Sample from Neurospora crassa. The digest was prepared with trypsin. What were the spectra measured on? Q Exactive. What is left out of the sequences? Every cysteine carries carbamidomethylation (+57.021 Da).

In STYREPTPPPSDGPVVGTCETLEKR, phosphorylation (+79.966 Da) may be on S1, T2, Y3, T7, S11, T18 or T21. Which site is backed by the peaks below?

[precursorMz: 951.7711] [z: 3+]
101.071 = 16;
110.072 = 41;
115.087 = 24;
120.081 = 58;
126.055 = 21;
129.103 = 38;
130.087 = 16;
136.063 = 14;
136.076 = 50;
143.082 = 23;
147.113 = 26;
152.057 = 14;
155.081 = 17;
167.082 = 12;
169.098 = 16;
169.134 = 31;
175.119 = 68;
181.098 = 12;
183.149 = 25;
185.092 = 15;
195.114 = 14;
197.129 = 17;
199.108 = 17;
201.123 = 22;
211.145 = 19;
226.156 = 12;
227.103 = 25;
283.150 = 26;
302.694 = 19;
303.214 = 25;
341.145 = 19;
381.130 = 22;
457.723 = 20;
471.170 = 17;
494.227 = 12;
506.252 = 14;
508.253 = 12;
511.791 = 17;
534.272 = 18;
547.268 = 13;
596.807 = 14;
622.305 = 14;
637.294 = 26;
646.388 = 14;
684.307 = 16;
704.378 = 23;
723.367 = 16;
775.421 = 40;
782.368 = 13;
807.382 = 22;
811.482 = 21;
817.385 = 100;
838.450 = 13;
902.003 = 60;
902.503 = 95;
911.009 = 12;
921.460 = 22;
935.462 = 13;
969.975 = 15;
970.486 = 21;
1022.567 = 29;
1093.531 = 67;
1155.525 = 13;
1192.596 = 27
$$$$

T7 fits b4+ at 508.253 and b5+ at 637.294; the alternative, Y3, fails to. Fits T7, not S11: y17++ at 921.460 and y18++ at 969.975. Ion evidence (b4+ at 508.253 and b5+ at 637.294) fits T7, not T2. T7 bears the modification, and the peptide is STYREPT[Phospho]PPPSDGPVVGTCETLEKR.

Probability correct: 99%
Fragment ions: b7-H3PO4+ (817.385); y1+ (175.119); y9+ (1093.531); Imm-Y (136.076); y6+ (775.421); y10+ (1192.596); b5+ (637.294); y2+ (303.214); y17++ (921.460); b8-H3PO4++ (457.723); y13++ (723.367); b13-H3PO4++ (684.307); y18++ (969.975); y5+ (646.388); y10++ (596.807); b9-H3PO4++ (506.252); y7+ (935.462); y9++ (547.268); b15-H3PO4++ (782.368); b4+ (508.253); int(PPPSD) (494.227)